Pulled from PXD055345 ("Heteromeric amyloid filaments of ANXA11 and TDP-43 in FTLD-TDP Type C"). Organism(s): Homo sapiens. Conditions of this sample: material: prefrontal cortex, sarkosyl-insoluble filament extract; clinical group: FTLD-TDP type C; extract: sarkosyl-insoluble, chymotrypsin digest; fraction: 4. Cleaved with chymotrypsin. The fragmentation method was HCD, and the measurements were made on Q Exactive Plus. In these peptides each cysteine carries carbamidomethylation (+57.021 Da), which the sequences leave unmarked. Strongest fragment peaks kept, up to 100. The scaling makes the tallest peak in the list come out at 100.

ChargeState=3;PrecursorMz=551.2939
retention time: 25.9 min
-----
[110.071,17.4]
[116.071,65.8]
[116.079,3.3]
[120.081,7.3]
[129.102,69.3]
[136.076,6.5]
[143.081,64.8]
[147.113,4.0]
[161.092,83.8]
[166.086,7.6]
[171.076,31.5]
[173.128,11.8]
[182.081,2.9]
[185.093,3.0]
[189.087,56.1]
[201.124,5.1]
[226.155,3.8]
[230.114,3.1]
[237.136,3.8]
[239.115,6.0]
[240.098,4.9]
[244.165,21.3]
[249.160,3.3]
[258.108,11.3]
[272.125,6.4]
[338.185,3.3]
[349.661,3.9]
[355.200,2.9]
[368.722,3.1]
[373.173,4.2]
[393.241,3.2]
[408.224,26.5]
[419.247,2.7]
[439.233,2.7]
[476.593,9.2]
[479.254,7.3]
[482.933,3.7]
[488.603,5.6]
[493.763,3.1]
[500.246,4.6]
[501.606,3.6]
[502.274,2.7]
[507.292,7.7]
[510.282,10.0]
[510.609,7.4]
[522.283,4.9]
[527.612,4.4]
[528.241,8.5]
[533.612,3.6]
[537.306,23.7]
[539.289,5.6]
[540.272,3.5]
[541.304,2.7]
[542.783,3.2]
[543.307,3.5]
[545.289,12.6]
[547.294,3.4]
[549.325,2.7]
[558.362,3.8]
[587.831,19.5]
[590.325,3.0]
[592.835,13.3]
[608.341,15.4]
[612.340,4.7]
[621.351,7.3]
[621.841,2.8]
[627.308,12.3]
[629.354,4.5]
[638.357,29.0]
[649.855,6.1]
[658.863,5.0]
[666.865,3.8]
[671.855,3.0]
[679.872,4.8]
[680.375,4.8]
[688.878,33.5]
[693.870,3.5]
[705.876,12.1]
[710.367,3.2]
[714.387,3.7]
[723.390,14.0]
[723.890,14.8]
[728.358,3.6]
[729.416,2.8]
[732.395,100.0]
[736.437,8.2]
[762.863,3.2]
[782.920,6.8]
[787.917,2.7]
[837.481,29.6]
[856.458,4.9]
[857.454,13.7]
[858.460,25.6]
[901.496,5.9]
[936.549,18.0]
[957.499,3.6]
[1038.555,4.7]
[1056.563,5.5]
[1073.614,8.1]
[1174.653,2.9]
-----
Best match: STSTTTHVTKTVKGGF - high
PTMs: none | Elemental formula: C71H118N20O25 | Theoretical neutral mass: 1650.8577 Da | Explained intensity: 55% | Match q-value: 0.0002 | Taxon: Homo sapiens
What each peak is:
  110.071 imm. H
  120.081 imm. F
  161.092 a2
  166.086 y1
  171.076 b2-H2O
  173.128 internal VT-CO
  189.087 b2
  201.124 internal VT
  237.136 internal HV
  239.115 internal TH
  258.108 b3-H2O
  338.185 internal THV
  349.661 b7-H2O(2+)
  368.722 y7(2+)
  408.224 y4
  419.247 y8(2+)
  439.233 internal TTHV
  488.603 y14(3+)
  507.292 y5
  522.283 y15(3+)
  537.306 y10(2+)
  545.289 p-H2O(3+)
  587.831 y11(2+)
  590.325 y6-H2O
  608.341 y6
  629.354 y12-H2O(2+)
  638.357 y12(2+)
  679.872 y13-H2O(2+)
  680.375 y13-H2O(2+)+i
  688.878 y13(2+)
  723.390 y14-H2O(2+)
  723.890 y14-NH3(2+)
  732.395 y14(2+)
  736.437 y7
  782.920 y15(2+)
  837.481 y8
  936.549 y9
  1073.614 y10
  1174.653 y11